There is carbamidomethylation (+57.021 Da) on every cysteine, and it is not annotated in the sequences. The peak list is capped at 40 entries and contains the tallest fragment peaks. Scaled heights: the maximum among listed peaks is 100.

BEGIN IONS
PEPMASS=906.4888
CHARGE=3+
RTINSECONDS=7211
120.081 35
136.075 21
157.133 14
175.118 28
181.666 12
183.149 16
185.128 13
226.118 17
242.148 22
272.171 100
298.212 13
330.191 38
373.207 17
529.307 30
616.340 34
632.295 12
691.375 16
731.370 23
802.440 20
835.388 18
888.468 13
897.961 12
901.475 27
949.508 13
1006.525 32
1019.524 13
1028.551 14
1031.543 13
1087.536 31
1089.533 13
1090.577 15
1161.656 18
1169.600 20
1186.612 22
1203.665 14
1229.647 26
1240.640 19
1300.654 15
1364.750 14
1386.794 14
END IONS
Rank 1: AILIEDLLTHTSGLAYGFSVSGPISR - 90%
Formula: C123H197N31O38; Calculated mass: 2716.4436 Da; Precursor error: +0.4 ppm; Bond coverage: 11 of 25; Neutral mass: 2716.445 Da; Stretches of unproven order: A1-I2, I4-G13, S19-V20, G22-S25
Interpreted peaks:
ion	m/z
Imm-F	120.081
Imm-Y	136.075
a2	157.133
y1	175.118
b2	185.128
int(GLA)	242.148
b3	298.212
y5	529.307
y6	616.340
y8	802.440
y9	949.508
y10	1006.525
y11	1169.600
y12	1240.640
b13	1364.750

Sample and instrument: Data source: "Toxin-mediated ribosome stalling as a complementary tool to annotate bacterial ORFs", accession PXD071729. The sample analysed here came from Mycobacterium tuberculosis H37Rv. enzyme=trypsin. Spectra were acquired on Orbitrap Eclipse.